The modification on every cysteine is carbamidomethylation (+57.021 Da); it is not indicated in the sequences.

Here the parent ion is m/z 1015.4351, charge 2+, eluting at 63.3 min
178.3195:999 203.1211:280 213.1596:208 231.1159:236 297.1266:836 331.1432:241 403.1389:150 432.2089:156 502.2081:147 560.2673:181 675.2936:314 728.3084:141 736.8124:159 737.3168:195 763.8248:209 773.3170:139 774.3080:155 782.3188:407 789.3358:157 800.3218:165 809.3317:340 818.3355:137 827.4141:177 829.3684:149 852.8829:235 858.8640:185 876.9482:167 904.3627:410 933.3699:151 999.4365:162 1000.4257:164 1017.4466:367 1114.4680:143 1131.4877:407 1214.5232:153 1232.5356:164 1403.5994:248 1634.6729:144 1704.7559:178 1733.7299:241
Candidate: STKDQDNDLNTGNCAVMF - near certain
Mods: only the fixed ones | Molecular formula: C81H128N24O33S2 | Mass error: +1.9 ppm | Matched intensity: 64% | Bonds covered: 12 of 17 | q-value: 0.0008 | Source protein: Ficolin-2 (FCN2, Q15485) | Measured neutral mass: 2028.856 Da
Ions assigned: [(297.1266, "y2 +MF"), (432.2089, "b4"), (560.2673, "b5 +Q"), (675.2936, "b6 +D"), (789.3358, "b7 +N"), (904.3627, "b8 +D"), (1017.4466, "b9 +L"), (1131.4877, "b10 +N"), (1232.5356, "b11 +T"), (1403.5994, "b13 +GN"), (782.3188, "b14^2+ +C"), (1634.6729, "b15 +A"), (1733.7299, "b16 +V"), (999.4365, "b9-H2O"), (1000.4257, "b9-NH3"), (1114.4680, "b10-NH3"), (1214.5232, "b11-H2O"), (773.3170, "b14-H2O^2+"), (809.3317, "b15-NH3^2+"), (858.8640, "b16-NH3^2+"), (203.1211, "internal VM-CO"), (231.1159, "internal VM"), (331.1432, "internal CAV"), (403.1389, "internal GNCA")]

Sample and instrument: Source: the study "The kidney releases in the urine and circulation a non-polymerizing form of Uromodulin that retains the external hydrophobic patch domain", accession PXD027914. The sample under study is from Homo sapiens. Sample details: method: Orbitrap Fusion Lumos, chymotrypsin digest, EThcD. Digested with chymotrypsin. The spectra were recorded with HCD fragmentation.